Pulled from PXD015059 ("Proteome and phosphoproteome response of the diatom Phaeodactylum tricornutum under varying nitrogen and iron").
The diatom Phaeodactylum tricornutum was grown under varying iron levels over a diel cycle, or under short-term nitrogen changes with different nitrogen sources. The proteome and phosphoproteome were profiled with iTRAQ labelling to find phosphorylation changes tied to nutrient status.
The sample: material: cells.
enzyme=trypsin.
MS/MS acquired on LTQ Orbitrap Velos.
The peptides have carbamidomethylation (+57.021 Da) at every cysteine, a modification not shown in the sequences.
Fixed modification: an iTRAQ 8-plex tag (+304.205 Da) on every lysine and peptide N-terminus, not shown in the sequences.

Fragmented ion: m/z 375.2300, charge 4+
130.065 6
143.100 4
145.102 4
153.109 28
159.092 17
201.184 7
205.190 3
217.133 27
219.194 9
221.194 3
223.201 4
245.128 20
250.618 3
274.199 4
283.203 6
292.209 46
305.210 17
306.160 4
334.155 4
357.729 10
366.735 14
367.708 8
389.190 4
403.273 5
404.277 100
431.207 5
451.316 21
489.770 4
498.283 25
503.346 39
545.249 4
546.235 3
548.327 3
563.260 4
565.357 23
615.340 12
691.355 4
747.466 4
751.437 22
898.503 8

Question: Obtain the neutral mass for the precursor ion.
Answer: 1496.891 Da, calculated as (m/z − 1.00728) × 4.

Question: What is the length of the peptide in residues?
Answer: It contains 7 residues.

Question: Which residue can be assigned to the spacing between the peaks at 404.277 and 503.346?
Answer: Observed difference: 99.069. Matching residue: valine (V). Residue mass: 99.068.

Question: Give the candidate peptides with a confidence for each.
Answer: VVPFWNK
P(correct): 99%
Also possible: none in contention

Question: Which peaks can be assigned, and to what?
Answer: 159.09 [immonium W] | 217.13 [internal PF-CO] | 245.13 [internal PF] | 305.21 [intact tag] | 306.16 [internal FW-CO] | 334.16 [internal FW] | 367.71 [y3-NH3++] | 404.28 [b1] | 431.21 [internal PFW] | 451.32 [y1] | 489.77 [y5-NH3++] | 498.28 [y5++] | 503.35 [b2] | 545.25 [internal PFWN] | 548.33 [y2-NH3] | 565.36 [y2] | 747.47 [b4] | 751.44 [y3] | 898.50 [y4]

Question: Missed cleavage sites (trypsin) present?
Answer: None were missed.

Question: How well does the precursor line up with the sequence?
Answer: Error -3.7 ppm vs. calculated m/z 375.2314.